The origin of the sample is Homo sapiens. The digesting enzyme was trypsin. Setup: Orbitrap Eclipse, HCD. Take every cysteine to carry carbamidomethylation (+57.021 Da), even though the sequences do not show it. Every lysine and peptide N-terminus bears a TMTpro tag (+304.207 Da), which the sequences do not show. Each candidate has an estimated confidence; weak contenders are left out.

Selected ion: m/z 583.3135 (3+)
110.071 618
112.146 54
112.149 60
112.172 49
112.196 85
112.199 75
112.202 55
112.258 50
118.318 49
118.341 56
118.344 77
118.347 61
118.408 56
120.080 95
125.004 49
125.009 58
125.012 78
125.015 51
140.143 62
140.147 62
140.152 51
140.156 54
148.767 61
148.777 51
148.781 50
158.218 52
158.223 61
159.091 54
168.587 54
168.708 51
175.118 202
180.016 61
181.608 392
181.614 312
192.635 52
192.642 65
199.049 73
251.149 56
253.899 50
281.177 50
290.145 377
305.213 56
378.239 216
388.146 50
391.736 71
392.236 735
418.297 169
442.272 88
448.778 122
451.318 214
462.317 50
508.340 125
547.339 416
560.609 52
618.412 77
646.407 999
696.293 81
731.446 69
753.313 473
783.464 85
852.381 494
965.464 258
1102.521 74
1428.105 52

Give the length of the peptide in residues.
Number of residues: 13.

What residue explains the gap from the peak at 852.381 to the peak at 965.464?
A gap of 113.083 fits leucine or isoleucine (L/I), residue mass 113.084.

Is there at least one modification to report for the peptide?
The answer is no.

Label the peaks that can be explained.
175.118 y1 +R | 290.145 y2 +D | 696.293 y6 | 753.313 y7 +G | 852.381 y8 +V | 965.464 y9 +L | 1102.521 y10 +H | 418.297 b1 +L | 547.339 b2 +E | 646.407 b3 +V | 783.464 b4 +H | 392.236 b4 2+ | 448.778 b5 2+ +L | 388.146 y3-NH3 | 618.412 a3 | 251.149 HL internal | 110.071 imm. H | 120.080 imm. F | 305.213 intact tag

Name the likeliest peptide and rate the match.
  LEVHLVGGFSDDR (high)